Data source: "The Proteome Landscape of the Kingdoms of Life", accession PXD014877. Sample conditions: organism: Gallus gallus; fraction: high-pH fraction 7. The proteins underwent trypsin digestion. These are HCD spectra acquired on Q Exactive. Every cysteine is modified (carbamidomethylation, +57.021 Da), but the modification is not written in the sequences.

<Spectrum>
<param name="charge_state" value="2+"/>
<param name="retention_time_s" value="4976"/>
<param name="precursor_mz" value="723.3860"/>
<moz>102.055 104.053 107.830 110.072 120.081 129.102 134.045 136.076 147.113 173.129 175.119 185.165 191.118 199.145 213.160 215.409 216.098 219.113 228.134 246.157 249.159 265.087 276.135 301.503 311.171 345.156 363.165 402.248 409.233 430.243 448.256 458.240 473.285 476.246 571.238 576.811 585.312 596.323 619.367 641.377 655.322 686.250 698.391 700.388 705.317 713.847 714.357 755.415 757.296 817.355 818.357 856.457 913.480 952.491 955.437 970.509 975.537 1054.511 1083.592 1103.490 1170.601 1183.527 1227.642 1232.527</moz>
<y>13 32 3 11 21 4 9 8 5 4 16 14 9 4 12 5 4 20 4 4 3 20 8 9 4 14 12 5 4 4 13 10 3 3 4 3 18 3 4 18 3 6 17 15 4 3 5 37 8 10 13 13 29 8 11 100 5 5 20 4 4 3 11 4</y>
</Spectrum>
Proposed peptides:
* FAGSLGGTGGPAAGVAR, probable, 90%
PTMs: none
Chemical formula: C62H100N20O20
Calculated monoisotopic mass: 1444.7423 Da
Mass error: +10.5 ppm
Bond coverage: 13 of 16
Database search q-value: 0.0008
Protein's organism: Gallus gallus
Precursor neutral mass: 1444.757 Da
Order not shown by the fragments: F1-A2, P11-A12, G14-V15
Annotation: 970.509 = y12; 755.415 = y9; 913.480 = y11; 120.081 = immonium F; 219.113 = b2; 1083.592 = y13; 641.377 = y7; 698.391 = y8; 175.119 = y1; 345.156 = b4-18; 856.457 = y10; 448.256 = a5; 363.165 = b4; 1227.642 = y15; 458.240 = b5-18; 191.118 = a2; 276.135 = b3; 952.491 = y12-18; 402.248 = y4; 216.098 = internal AGS; 246.157 = y2; 228.134 = internal LGG; 473.285 = y5; 576.811 = y14-18^2; 476.246 = b5